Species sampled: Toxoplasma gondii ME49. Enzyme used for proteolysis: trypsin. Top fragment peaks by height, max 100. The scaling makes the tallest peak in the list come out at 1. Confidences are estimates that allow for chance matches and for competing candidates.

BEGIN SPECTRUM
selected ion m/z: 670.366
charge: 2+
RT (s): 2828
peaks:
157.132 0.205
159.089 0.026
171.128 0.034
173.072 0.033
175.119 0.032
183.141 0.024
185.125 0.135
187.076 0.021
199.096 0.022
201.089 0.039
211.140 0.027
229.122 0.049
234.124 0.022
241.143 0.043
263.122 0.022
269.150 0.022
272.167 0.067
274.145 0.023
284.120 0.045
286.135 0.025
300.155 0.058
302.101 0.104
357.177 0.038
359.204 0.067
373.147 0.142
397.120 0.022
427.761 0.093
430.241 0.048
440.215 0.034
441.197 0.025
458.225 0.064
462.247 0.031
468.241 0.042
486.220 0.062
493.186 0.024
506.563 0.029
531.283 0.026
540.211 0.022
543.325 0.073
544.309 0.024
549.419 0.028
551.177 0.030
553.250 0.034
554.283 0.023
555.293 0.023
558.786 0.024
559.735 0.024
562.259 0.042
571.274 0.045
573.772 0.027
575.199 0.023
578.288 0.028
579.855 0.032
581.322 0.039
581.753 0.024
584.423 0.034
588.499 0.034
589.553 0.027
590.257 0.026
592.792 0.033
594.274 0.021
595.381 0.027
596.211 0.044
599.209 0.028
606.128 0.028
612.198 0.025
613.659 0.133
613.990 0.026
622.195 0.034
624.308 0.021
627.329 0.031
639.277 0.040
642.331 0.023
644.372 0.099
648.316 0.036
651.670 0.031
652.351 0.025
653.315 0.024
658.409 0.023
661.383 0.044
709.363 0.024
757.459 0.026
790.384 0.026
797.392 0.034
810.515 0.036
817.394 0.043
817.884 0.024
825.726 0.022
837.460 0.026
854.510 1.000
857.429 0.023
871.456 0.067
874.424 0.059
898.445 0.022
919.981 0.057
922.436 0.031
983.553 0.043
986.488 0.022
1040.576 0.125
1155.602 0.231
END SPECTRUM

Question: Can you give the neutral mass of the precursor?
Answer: Multiplying (m/z − 1.00728) by 2 gives a neutral mass of 1338.717 Da.

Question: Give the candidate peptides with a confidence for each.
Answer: ALDGEPLTLASPR [99%]

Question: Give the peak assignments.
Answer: 175.12 y1, 359.20 y3, 430.24 y4, 543.33 y5, 644.37 y6, 757.46 y7, 854.51 y8, 427.76 y8(2+), 983.55 y9, 1040.58 y10, 1155.60 y11, 300.16 b3, 357.18 b4, 486.22 b5, 157.13 a2, 458.23 a5